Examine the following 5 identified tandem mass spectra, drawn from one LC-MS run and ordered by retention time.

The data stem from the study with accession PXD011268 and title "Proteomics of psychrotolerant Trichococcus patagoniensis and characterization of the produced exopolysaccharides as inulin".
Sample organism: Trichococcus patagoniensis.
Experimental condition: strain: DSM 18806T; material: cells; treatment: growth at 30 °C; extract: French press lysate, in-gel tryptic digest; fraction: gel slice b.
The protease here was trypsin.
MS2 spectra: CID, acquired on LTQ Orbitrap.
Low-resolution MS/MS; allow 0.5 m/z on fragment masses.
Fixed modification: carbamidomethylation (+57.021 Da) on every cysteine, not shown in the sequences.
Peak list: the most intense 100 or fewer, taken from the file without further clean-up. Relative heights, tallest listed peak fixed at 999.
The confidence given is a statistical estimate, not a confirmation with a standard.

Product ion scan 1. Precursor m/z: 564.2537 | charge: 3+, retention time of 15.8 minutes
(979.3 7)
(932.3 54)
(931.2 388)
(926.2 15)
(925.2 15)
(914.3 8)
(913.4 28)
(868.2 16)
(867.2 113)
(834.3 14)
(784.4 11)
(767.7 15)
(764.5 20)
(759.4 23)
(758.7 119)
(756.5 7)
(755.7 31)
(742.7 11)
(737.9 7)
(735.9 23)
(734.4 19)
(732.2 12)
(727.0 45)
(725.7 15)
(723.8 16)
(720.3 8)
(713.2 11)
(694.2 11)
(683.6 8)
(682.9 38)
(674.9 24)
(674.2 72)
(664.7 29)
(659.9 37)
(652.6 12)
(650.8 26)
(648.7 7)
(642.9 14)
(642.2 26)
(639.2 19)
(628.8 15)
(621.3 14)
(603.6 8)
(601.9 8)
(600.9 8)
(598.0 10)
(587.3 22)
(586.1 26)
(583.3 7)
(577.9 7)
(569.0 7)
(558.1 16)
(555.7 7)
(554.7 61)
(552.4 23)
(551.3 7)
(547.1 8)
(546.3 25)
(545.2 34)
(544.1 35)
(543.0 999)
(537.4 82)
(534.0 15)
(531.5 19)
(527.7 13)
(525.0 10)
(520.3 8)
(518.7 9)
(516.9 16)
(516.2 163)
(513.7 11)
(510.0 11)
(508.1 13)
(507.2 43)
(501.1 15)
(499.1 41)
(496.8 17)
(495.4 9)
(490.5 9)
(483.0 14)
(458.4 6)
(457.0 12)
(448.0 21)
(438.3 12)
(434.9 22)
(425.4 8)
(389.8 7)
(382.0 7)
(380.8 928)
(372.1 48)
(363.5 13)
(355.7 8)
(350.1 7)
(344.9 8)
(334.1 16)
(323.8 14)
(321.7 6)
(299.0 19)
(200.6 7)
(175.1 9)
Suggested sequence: YYAM(ox)DRDNRWER
Match confidence: 0.99
Modified residues: oxidation on M4 | Chemical formula: C72H103N23O23S | Organism: Trichococcus patagoniensis
Fragment ions:
y5(2+)	380.8
b7	931.2
y7(2+)	516.2
b11(2+)	758.7
b7 13C	932.3
y7-H2O(2+)	507.2
y10(2+)	682.9
b5	659.9
b5-H2O	642.2

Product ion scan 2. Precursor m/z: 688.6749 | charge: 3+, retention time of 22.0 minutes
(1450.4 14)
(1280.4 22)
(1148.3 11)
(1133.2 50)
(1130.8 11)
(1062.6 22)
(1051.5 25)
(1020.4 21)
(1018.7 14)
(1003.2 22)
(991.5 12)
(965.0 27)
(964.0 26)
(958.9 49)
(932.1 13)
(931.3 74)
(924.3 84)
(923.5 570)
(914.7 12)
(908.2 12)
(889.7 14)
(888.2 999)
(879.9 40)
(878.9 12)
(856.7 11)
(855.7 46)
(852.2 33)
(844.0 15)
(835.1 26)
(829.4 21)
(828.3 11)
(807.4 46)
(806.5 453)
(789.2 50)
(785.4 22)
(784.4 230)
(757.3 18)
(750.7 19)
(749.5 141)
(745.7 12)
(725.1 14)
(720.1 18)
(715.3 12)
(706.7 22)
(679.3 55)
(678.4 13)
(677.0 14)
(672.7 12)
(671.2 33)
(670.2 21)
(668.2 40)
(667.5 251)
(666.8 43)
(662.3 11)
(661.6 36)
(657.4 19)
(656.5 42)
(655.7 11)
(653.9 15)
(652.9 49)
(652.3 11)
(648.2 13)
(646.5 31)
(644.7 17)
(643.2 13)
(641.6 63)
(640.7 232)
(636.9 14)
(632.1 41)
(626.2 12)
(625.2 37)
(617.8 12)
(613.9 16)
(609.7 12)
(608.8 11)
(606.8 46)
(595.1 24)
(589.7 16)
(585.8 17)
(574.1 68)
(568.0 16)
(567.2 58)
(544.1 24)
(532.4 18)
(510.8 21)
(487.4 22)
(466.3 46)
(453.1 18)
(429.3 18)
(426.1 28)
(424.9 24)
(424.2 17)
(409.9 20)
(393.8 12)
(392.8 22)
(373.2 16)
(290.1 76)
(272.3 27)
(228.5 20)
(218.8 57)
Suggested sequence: M(ox)AAYNERPAIM(ox)PISNPTR
Match confidence: 0.99
Modified residues: oxidation on M1 and oxidation on M11 | Chemical formula: C87H142N26O28S2 | Organism: Trichococcus patagoniensis
Fragment ions:
y15(2+)	888.2
y16(2+)	923.5
y14(2+)	806.5
b11(2+)	640.7
y7	784.4
y13(2+)	749.5
b3	290.1
y5	574.1
b2	218.8
b14(2+)	789.2
y17(2+)	958.9
y11(2+)	606.8
b7	852.2
y7 13C	785.4
y7(2+)	392.8
b11	1280.4
y4	487.4
b9	1020.4
b9(2+)	510.8

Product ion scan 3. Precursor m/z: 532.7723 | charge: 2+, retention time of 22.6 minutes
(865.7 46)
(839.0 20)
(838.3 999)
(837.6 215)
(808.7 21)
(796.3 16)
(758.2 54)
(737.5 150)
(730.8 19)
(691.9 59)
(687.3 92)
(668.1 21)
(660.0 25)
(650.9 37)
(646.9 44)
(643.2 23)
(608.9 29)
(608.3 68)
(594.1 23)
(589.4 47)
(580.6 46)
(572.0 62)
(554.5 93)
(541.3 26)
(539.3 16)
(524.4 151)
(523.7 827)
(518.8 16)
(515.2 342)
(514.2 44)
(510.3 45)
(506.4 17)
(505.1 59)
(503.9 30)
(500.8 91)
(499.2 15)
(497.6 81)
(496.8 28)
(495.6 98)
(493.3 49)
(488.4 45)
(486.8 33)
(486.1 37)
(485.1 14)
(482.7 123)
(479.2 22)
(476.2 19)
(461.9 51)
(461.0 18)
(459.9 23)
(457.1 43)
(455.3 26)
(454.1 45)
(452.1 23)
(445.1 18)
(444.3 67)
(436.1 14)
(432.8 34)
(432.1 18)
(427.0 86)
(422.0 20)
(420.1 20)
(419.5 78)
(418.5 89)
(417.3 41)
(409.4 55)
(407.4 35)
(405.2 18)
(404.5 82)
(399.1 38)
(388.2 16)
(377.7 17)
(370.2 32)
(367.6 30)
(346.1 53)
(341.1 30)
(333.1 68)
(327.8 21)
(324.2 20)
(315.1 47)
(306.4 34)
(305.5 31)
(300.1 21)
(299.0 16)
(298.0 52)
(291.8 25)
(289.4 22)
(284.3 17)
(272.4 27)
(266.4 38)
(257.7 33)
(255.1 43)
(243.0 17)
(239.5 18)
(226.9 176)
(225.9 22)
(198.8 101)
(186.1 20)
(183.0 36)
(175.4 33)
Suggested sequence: LITEDGFNR
Match confidence: 0.99
Modified residues: none | Chemical formula: C46H73N13O16 | Organism: Trichococcus patagoniensis
Fragment ions:
y7	838.3
p-H2O(2+)	523.7
b2	226.9
y6	737.5
y5	608.3
b7-H2O	758.2
b4	457.1
a3	300.1

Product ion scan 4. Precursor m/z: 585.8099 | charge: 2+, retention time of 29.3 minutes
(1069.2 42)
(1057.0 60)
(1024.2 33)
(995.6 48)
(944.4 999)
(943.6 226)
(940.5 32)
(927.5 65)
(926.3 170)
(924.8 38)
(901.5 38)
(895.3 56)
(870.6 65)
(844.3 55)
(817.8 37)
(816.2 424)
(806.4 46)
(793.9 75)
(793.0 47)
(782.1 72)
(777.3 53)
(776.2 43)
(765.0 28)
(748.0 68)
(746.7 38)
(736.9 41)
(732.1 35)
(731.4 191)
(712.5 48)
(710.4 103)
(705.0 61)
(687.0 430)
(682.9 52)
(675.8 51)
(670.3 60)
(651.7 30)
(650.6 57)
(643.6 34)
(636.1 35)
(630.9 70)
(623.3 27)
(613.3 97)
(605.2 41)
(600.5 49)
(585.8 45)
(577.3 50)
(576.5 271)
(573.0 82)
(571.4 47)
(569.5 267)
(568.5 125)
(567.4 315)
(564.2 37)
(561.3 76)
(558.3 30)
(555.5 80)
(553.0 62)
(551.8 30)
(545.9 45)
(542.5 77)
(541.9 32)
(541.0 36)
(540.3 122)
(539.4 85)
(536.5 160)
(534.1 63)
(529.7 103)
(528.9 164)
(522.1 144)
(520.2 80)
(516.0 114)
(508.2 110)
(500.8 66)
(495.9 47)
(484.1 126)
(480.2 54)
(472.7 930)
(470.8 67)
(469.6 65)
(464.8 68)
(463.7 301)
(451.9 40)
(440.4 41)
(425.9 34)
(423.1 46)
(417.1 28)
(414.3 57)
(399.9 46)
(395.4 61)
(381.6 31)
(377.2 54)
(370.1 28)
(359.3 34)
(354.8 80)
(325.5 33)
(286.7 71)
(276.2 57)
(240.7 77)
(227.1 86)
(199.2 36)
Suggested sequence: LLQEFYTEK
Match confidence: 0.99
Modified residues: none | Chemical formula: C55H83N11O17 | Organism: Trichococcus patagoniensis
Fragment ions:
y7	944.4
y7(2+)	472.7
y5	687.0
y6	816.2
y7-H2O(2+)	463.7
y7-H2O	926.3
y4-H2O	522.1
b4	484.1
y4	540.3
b5-H2O	613.3
b2	227.1
y8-H2O(2+)	520.2
y2	276.2
b7	895.3
y3	377.2
b6-NH3	777.3
a2	199.2

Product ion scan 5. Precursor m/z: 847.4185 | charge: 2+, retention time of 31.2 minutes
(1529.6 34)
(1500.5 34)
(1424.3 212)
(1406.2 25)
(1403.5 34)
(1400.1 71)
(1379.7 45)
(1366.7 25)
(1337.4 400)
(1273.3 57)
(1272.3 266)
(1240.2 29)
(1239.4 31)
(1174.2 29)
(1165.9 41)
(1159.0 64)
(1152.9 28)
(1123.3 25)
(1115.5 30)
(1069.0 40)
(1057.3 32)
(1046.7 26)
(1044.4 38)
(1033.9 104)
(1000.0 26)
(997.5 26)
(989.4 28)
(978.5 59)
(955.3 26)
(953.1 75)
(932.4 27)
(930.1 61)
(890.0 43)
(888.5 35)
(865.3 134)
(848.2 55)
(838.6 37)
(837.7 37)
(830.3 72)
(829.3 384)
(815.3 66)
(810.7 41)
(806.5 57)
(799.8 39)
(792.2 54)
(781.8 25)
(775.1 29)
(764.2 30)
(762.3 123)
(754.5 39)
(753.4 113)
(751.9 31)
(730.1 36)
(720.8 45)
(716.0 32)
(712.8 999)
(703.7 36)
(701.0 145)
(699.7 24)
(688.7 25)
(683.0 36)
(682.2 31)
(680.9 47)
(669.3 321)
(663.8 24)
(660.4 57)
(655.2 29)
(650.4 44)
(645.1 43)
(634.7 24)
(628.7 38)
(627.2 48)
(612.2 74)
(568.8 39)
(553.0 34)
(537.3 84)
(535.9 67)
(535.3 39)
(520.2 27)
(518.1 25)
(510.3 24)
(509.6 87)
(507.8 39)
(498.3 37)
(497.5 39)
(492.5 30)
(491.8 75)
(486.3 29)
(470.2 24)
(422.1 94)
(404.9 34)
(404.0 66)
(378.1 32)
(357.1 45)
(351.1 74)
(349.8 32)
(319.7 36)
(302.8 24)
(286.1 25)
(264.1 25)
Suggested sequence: GLVSPDM(ox)LTNDIQM(ox)K
Match confidence: 0.99
Modified residues: oxidation on M7 and oxidation on M14 | Chemical formula: C70H120N18O26S2 | Organism: Trichococcus patagoniensis
Fragment ions:
y12(2+)	712.8
y11	1337.4
b8	829.3
y11(2+)	669.3
y7	865.3
y13(2+)	762.3
y13-H2O(2+)	753.4
y3	422.1
b8 13C	830.3
b4	357.1
b10	1044.4
b14-H2O	1529.6
y6	764.2
y4-NH3	518.1